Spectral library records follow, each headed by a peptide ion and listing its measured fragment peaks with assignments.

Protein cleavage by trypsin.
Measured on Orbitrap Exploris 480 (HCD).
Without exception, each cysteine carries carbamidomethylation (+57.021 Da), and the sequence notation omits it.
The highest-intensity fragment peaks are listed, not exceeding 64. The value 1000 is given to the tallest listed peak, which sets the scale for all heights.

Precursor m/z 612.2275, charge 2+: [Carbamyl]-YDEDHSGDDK
129.1022	368 [y1-H2O]
130.0863	293 [y1-NH3]
136.0757	1000 [imm. Y]
147.1127	397 [y1]
179.0814	813 [a1]
207.0762	273 [b1]
209.0921	48
225.0976	67 [int(HS)]
226.1182	83
233.0920	52
244.1289	61 [y2-H2O]
245.0765	67 [int(DE)]
245.1128	74 [y2-NH3]
251.1024	141
253.0924	64 [int(DH)]
262.1395	871 [y2]
279.0975	223
322.1029	113 [b2]
329.6429	74 [y6++]
377.1671	38 [y3]
387.1564	59 [y7++]
397.1461	130 [int(DHSG)]
434.1877	158 [y4]
442.6721	149 [y8-H2O++]
451.6770	109 [y8++]
469.1654	52 [int(EDHS)]
497.1619	54 [int(DEDH)]
500.1853	54 [y9-H2O++]
509.1912	250 [y9++]
512.1733	133
521.2201	420 [y5]
523.1673	39
581.7173	88
584.1960	49
590.7230	479
594.7061	76
603.7120	190 [p-NH3++]
623.2050	73
627.2017	51
632.2315	82
640.2681	66 [y6-H2O]
641.2148	87
658.2790	333 [y6]
660.2283	84
686.2038	54
703.2339	54 [b5]
738.2289	82
747.2592	52
755.2987	59 [y7-H2O]
756.2404	170
773.3087	271 [y7]
871.2701	117
884.3396	124 [y8-H2O]
901.2929	50
902.3511	221 [y8]
919.3060	252
927.2750	44
945.2862	143
962.3131	99 [b8]
999.3657	148 [y9-H2O]
1016.3258	38
1017.3765	493 [y9]
1034.3342	109
1060.3124	66
Certainty: high, 90%